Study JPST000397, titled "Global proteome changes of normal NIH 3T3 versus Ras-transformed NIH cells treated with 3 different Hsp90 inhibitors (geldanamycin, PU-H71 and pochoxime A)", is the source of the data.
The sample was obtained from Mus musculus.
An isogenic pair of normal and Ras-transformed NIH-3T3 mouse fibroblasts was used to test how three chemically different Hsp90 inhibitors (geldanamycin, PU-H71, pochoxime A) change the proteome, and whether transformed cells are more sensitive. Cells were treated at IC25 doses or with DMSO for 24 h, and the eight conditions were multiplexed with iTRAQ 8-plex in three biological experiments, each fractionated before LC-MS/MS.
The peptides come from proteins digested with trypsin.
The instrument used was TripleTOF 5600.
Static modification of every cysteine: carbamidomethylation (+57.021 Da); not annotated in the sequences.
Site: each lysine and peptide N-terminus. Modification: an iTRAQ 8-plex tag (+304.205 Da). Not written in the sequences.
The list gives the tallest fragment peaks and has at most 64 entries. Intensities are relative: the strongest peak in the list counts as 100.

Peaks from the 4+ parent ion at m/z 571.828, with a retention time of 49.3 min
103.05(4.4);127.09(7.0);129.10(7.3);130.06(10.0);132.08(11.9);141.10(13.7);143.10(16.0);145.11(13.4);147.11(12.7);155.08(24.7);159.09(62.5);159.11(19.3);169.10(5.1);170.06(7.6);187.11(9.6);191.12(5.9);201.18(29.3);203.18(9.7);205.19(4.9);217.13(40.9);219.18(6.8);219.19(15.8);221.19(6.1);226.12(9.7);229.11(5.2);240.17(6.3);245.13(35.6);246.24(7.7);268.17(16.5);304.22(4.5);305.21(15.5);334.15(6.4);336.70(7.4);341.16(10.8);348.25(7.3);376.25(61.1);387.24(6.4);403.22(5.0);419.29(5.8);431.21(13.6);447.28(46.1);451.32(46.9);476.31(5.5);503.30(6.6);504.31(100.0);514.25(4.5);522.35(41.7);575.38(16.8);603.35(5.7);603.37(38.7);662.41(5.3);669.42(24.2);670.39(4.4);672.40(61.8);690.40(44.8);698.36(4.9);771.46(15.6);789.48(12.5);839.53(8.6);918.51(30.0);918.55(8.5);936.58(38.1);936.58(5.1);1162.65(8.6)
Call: AAGVSVEPFWPGLFAK
Posterior probability: 99%
Next best: -
Modified residues: only the fixed ones | Formula: C96[13C]14H166N24[15N]2O26 | Theoretical neutral mass: 2283.2877 Da | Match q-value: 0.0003 | Neutral mass: 2283.283 Da | Residues whose order the peaks leave open: P8-F9, G12-L13
Matched peaks: 127.09 internal-PG-CO; 155.08 internal-PG; 159.09 W immonium; 217.13 internal-PF-CO; 245.13 internal-PF; 268.17 internal-PGL; 305.21 whole tag; 334.15 internal-FW; 341.16 internal-WPG; 348.25 a1+; 376.25 b1+; 419.29 a2+; 431.21 internal-PFW; 447.28 b2+; 451.32 y1+; 476.31 a3+; 504.31 b3+; 522.35 y2+; 575.38 a4+; 603.37 b4+; 662.41 a5+; 669.42 y3+; 672.40 b5-H2O+; 690.40 b5+; 698.36 internal-PFWPGL; 771.46 b6-H2O+; 789.48 b6+; 839.53 y5+; 918.51 b7+; 936.58 y6+; 1162.65 b9+